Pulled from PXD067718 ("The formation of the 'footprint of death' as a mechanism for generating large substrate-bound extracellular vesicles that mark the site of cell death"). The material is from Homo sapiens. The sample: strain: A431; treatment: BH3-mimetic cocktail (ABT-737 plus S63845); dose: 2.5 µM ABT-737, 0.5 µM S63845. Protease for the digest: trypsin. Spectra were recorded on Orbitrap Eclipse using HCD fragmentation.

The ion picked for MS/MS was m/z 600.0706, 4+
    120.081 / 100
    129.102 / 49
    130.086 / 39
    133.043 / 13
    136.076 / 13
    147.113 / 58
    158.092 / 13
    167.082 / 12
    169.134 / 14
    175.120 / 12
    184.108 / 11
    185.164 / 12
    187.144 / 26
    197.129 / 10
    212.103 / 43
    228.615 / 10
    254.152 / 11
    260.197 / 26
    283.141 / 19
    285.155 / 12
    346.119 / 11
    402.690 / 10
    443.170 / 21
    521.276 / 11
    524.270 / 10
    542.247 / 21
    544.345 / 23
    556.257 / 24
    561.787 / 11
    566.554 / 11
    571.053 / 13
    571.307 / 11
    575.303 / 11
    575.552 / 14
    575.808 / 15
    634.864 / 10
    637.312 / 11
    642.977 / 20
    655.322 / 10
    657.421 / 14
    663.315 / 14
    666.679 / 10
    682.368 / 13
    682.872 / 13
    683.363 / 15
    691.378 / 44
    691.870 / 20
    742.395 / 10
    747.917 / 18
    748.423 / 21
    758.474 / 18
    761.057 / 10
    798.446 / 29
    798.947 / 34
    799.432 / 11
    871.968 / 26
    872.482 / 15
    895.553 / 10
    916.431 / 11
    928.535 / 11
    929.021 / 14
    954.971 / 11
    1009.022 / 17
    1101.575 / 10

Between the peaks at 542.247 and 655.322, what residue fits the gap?
Measured gap 113.075 versus residue mass 113.084: a match to leucine or isoleucine (L/I).

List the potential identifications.
VPNAC[Carbamidomethyl]LFTINKEDHTLGNIIK (firm, 99%)

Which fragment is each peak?
147.113 (y1), 260.197 (y2), 187.144 (y3++), 544.345 (y5), 657.421 (y6), 758.474 (y7), 895.553 (y8), 691.378 (y12++), 747.917 (y13++), 798.446 (y14++), 871.968 (y15++), 928.535 (y16++), 575.303 (y20++++), 197.129 (b2), 542.247 (b5), 655.322 (b6), 129.102 (y1-H2O), 130.086 (y1-NH3), 561.787 (y10-NH3++), 682.368 (y12-H2O++), 682.872 (y12-NH3++), 637.312 (b6-H2O), 169.134 (a2), 184.108 (int PN-CO), 212.103 (int PN), 283.141 (int PNA), 285.155 (int LGN), 346.119 (int NAC[Carbamidomethyl]), 443.170 (int PNAC[Carbamidomethyl]), 556.257 (int PNAC[Carbamidomethyl]L), 120.081 (imm(F)), 133.043 (imm(C(cam))), 575.552 (y20++++ isotope), 575.808 (y20++++ 2nd isotope), 748.423 (y13++ isotope), 798.947 (y14++ isotope)